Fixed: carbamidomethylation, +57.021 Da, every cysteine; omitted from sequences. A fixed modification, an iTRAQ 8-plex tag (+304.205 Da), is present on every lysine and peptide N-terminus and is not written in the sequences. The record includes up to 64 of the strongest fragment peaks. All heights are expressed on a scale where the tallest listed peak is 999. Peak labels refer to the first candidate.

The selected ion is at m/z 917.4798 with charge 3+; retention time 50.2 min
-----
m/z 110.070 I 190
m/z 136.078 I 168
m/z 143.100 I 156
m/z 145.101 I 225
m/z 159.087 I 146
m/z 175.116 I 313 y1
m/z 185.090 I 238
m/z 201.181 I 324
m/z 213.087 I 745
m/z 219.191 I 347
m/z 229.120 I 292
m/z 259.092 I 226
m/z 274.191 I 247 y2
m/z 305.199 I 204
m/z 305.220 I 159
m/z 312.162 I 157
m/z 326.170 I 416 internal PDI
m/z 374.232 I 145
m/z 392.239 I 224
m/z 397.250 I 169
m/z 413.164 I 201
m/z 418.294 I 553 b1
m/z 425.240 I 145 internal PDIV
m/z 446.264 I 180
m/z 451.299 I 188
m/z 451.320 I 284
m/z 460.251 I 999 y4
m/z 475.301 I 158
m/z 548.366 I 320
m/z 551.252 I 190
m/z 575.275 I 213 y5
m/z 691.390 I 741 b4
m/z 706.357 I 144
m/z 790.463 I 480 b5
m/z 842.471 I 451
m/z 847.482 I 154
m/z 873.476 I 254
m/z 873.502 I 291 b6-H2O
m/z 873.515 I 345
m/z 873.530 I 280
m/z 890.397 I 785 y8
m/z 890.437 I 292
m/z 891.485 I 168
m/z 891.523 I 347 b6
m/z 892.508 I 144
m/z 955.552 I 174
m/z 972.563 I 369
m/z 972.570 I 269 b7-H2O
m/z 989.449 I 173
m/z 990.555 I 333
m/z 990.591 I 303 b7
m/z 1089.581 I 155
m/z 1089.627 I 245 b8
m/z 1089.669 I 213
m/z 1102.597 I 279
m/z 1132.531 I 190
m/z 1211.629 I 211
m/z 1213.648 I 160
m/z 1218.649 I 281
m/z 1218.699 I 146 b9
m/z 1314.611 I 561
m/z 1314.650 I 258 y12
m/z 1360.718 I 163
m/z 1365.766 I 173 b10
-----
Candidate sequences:
1. IGSEVTVVEFAPDIVPSMDGEVR - 0.99
Modified residues: only the fixed ones
Error: +0.9 ppm

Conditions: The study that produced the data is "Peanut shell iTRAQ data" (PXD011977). organism=Arachis hypogaea. The sample: run type: fraction series; material: shell; extract: high-pH reversed-phase peptide fraction; itraq channels: mixed treatment conditions. The protein sample was treated with trypsin for digestion. Note that the instrument was TripleTOF 5600.